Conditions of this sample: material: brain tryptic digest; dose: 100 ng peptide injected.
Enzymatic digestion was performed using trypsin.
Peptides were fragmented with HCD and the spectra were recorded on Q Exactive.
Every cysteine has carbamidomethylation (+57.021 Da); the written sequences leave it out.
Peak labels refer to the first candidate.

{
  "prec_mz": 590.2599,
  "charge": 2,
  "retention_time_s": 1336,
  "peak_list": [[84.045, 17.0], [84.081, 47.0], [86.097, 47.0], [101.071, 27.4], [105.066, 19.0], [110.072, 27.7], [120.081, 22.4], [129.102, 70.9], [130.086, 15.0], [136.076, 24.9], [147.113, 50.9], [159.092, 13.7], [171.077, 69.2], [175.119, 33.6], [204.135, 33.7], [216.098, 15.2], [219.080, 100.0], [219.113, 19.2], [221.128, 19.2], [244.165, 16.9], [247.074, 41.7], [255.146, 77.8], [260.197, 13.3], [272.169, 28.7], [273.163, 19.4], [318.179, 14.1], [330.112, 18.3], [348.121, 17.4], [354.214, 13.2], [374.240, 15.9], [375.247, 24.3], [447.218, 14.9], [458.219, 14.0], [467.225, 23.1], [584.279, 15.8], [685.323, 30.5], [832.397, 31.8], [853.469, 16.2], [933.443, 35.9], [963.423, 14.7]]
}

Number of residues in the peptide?
The peptide has 10 residues.

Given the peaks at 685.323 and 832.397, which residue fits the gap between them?
The residue mass of phenylalanine (F) is 147.068, which matches the gap of 147.074.

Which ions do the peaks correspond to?
84.045 [E-18 immonium], 84.081 [K-17 immonium], 110.072 [H immonium], 120.081 [F immonium], 129.102 [y1-18], 130.086 [y1-17], 147.113 [y1], 219.080 [a2], 247.074 [b2], 318.179 [y3], 330.112 [b3-18], 348.121 [b3], 447.218 [y4], 458.219 [y8-18^2], 467.225 [y8^2], 584.279 [y5], 685.323 [y6], 832.397 [y7], 933.443 [y8]

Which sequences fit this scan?
DMTFTHEGNK
Estimated confidence: confident, 99%